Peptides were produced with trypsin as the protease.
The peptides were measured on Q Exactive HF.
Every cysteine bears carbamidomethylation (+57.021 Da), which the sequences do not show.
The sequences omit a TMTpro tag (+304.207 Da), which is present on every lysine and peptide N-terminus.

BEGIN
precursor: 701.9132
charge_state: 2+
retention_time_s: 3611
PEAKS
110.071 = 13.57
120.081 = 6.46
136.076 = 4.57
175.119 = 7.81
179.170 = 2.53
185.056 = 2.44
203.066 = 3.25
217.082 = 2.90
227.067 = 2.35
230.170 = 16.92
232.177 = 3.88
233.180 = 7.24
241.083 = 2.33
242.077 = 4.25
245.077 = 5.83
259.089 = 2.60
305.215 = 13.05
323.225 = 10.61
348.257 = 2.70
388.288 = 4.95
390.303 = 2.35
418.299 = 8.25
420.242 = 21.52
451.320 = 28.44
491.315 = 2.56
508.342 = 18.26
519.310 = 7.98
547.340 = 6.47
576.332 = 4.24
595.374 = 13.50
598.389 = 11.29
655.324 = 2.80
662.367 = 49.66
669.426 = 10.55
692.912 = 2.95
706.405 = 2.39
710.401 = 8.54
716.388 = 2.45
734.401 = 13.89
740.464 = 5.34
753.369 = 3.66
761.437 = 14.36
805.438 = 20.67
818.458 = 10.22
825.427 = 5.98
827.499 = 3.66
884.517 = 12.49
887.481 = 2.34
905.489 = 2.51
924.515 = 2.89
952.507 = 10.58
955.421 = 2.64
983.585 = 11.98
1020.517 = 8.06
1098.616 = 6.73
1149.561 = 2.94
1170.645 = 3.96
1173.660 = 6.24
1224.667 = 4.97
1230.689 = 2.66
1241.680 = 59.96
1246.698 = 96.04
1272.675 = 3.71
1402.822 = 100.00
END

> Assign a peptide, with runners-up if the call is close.
DVGSAAFK (0.99)

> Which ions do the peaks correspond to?
1402.822 → p
451.320 → y1
420.242 → b1
805.438 → b6
734.401 → b5
305.215 → whole tag
884.517 → y6
983.585 → y7
598.389 → y2
952.507 → b7
669.426 → y3
519.310 → b2
120.081 → imm F
740.464 → y4
576.332 → b3
827.499 → y5
692.912 → p-H2O++
924.515 → a7
491.315 → a2
716.388 → b5-H2O
706.405 → a5

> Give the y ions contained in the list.
y1, y2, y3, y4, y5, y6 and y7.

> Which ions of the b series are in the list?
b1, b2, b3, b5, b6 and b7.

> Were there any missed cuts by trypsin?
None were missed.